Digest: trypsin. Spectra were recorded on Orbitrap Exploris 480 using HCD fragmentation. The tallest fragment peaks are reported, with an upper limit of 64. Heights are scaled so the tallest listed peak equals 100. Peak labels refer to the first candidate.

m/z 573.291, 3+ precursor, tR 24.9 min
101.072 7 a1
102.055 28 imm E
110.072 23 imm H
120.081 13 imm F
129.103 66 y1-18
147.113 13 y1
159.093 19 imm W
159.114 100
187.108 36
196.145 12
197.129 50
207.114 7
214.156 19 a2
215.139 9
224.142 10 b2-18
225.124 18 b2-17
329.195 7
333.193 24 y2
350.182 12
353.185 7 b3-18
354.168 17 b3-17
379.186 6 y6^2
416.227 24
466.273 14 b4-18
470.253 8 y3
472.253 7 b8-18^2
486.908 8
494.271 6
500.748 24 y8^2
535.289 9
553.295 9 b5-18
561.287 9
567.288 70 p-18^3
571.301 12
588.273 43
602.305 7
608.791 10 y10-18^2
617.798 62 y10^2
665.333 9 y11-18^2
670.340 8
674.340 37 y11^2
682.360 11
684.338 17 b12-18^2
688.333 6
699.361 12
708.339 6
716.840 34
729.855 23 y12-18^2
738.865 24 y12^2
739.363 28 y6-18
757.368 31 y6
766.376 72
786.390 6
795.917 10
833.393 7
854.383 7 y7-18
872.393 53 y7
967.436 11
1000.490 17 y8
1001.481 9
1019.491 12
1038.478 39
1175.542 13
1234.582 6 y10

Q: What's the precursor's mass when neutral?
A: Take the m/z, subtract 1.00728, multiply what remains by 3, and you get 1716.851 Da.

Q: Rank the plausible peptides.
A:
1. QLELSFKDGETHWK (99%)

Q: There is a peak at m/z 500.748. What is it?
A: The ion observed at m/z 500.748 is y8^2. It represents the last 8 residues (KDGETHWK), charge 2+.

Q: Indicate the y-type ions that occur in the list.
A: y1, y2, y3, y6, y7, y8, y10, y11 and y12.